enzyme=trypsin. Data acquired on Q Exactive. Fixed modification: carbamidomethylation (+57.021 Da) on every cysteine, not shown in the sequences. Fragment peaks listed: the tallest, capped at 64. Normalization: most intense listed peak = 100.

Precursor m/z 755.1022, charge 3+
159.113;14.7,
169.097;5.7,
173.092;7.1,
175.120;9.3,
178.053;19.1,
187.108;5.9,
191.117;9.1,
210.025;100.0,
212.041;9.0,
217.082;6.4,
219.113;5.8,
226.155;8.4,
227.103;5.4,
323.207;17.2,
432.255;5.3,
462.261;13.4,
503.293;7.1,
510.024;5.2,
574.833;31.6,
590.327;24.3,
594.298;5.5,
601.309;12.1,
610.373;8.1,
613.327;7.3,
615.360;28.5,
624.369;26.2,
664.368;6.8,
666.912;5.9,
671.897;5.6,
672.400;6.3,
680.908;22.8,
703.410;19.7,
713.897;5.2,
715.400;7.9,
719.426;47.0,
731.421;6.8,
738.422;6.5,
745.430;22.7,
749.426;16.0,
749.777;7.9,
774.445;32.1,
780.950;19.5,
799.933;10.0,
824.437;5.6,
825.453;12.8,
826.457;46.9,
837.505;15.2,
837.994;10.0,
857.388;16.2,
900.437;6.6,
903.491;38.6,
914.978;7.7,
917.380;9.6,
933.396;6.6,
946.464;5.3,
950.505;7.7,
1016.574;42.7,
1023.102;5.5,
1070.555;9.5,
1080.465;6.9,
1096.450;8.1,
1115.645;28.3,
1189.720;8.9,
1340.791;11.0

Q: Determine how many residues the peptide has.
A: 21 residues.

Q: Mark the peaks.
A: 169.097 = internal AP; 175.120 = y1; 191.117 = a2; 219.113 = b2; 226.155 = internal PK; 227.103 = internal EP; 323.207 = internal PKP; 432.255 = y4; 462.261 = b8^2; 503.293 = y5; 574.833 = b10^2; 590.327 = y6; 601.309 = b5; 615.360 = b11-H2O^2; 624.369 = b11^2; 671.897 = b12-H2O^2; 672.400 = b12-NH3^2; 680.908 = b12^2; 703.410 = y7; 719.426 = y14^2; 745.430 = b13^2; 749.426 = p-NH3^3; 774.445 = y8; 780.950 = b14^2; 826.457 = b7; 903.491 = y9; 1016.574 = y10; 1023.102 = y19^2; 1115.645 = y11; 1340.791 = y13

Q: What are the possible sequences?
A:
* FAPREPKPPKVLEALSASGLR (confidence 99%)

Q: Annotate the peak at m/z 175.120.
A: The ion y1 gives the peak at m/z 175.120; it corresponds to the last residue (R), charge 1+.

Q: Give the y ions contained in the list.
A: y1, y4, y5, y6, y7, y8, y9, y10, y11, y13, y14 and y19.